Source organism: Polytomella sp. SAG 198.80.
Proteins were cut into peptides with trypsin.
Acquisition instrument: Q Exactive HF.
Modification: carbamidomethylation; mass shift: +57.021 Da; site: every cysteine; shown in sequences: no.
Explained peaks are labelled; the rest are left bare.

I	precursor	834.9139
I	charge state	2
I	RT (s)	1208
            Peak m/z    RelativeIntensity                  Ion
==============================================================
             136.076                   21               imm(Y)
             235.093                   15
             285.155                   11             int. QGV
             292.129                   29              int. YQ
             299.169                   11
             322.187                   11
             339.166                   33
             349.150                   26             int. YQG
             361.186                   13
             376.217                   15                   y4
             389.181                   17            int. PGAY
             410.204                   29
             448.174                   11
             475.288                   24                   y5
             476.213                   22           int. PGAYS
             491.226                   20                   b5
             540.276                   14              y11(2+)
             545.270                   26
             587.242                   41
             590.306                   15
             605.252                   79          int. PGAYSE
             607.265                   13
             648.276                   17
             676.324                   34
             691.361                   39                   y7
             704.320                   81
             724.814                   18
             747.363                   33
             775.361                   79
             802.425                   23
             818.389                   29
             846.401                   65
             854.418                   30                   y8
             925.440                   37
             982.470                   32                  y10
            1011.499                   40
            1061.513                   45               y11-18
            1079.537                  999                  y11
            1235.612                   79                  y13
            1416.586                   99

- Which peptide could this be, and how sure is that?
  AAYQGVPGAYSEVAASK
Estimated probability: 0.99

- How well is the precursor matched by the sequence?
  The calculated m/z equals 834.9150; accordingly, the error equals -1.3 ppm.